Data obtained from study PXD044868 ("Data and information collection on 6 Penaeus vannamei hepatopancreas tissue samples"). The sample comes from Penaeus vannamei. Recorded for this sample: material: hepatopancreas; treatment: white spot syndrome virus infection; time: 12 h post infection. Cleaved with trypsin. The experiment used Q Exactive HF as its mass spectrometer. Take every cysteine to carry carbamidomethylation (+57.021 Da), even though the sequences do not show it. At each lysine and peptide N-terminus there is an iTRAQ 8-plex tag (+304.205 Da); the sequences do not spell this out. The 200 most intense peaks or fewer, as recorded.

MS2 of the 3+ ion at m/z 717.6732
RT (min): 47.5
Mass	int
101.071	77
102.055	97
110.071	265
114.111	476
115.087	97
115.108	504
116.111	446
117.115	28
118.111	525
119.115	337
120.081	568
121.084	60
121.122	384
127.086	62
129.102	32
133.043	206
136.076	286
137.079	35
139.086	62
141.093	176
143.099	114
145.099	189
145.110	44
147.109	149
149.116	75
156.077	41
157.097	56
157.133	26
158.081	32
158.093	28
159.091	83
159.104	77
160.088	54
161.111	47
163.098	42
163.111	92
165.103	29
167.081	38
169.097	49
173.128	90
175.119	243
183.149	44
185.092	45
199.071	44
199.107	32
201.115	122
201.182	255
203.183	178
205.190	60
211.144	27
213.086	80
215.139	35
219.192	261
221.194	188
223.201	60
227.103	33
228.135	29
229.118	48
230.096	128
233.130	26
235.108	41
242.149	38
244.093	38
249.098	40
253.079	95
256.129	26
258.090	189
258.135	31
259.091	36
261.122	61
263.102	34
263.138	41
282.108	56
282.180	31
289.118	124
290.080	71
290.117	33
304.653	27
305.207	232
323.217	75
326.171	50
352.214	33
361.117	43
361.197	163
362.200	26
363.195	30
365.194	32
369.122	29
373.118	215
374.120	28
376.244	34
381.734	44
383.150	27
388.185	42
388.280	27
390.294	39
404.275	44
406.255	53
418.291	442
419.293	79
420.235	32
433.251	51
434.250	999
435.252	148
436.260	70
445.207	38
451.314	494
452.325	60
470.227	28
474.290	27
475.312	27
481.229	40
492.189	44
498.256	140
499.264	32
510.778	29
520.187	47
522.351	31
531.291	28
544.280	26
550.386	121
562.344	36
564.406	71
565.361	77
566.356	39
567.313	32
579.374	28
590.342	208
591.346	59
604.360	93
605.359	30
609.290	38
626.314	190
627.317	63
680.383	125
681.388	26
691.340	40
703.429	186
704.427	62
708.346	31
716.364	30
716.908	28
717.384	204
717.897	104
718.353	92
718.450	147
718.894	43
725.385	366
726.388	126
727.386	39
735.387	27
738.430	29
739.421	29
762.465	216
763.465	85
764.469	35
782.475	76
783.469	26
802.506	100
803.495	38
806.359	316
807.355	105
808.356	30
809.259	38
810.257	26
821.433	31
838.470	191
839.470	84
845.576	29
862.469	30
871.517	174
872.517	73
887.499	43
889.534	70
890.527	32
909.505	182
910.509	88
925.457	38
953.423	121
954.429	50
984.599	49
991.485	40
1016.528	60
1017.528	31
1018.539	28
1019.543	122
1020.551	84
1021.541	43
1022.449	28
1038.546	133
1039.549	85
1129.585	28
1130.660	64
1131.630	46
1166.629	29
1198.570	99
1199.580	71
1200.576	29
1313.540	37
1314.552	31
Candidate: EPCDFCEAIVQHWR
Confidence: confident
Explained intensity: 43% | Precursor neutral mass: 2149.998 Da
Explained peaks:
101.07 → Imm-Q
102.06 → Imm-E
110.07 → Imm-H
114.11 → tag reporter
115.11 → tag reporter
116.11 → tag reporter
117.12 → tag reporter
118.11 → tag reporter
119.12 → tag reporter
121.12 → tag reporter
133.04 → Imm-C(cam)
158.09 → y1-NH3
159.09 → Imm-W
175.12 → y1
361.12 → internal CEA
361.20 → y2
362.20 → y2 M+1
363.20 → y5 2+
365.19 → internal VQH
373.12 → internal PCD
374.12 → internal PCD M+1
406.26 → a1
434.25 → b1
435.25 → b1 M+1
436.26 → b1 M+2
481.23 → y3-NH3
498.26 → y3
499.26 → y3 M+1
510.78 → y8-H2O 2+
520.19 → internal PCDF
609.29 → y4-NH3
626.31 → y4
627.32 → y4 M+1
691.34 → b3
708.35 → y5-NH3
725.39 → y5
726.39 → y5 M+1
727.39 → y5 M+2
806.36 → b4
807.36 → b4 M+1
808.36 → b4 M+2
809.26 → internal PCDFCE
810.26 → internal PCDFCE M+1
821.43 → y6-NH3
838.47 → y6
839.47 → y6 M+1
909.51 → y7
910.51 → y7 M+1
953.42 → b5
954.43 → b5 M+1
1038.55 → y8
1039.55 → y8 M+1
1198.57 → y9
1199.58 → y9 M+1
1200.58 → y9 M+2
1313.54 → b8
1314.55 → b8 M+1